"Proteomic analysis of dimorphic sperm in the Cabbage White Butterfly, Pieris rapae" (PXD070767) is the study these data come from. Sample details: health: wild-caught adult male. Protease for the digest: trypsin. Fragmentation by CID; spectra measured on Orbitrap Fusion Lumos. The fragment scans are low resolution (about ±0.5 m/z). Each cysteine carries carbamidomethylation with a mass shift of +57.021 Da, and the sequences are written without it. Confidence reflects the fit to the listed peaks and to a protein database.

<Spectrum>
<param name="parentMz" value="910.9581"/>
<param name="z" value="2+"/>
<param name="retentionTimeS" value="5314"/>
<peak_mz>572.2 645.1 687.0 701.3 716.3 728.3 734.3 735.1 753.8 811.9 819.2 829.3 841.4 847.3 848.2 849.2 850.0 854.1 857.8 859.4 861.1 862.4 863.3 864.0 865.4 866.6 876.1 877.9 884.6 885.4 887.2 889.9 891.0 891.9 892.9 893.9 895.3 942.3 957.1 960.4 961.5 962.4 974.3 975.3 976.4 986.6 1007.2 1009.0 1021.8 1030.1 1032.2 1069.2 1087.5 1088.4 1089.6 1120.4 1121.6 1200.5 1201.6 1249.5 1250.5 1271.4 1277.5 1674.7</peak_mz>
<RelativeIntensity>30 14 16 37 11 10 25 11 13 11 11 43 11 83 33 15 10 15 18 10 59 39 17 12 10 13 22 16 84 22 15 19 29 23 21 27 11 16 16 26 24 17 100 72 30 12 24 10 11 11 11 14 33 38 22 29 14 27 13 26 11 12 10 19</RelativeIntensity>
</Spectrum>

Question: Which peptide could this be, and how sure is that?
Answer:
- GESFEALILCEPQSLK	high, 99%

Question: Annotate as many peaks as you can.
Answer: [(572.2, "y5+"), (701.3, "y6+"), (716.3, "b7-H2O+"), (734.3, "b7+"), (735.1, "b7+ M+1"), (829.3, "b8-H2O+"), (847.3, "b8+"), (848.2, "b8+ M+1"), (861.1, "y7+"), (942.3, "b9-H2O+"), (960.4, "b9+"), (974.3, "y8+"), (975.3, "y8+ M+1"), (1087.5, "y9+"), (1120.4, "b10+"), (1200.5, "y10+"), (1201.6, "y10+ M+1"), (1249.5, "b11+"), (1250.5, "b11+ M+1"), (1271.4, "y11+"), (1674.7, "b15+")]

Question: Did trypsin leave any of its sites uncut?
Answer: The peptide contains none.

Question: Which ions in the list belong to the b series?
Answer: b7, b8, b9, b10, b11 and b15.

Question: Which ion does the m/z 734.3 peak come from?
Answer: Identity of m/z 734.3: b7+ - the first 7 residues (GESFEAL), charge 1+.

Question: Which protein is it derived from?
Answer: Galectin (PIBRA_LOCUS10507, A0A9P0TSJ3, Pieris brassicae), residues 93 to 108 (not unique: other genes encoding it, 1).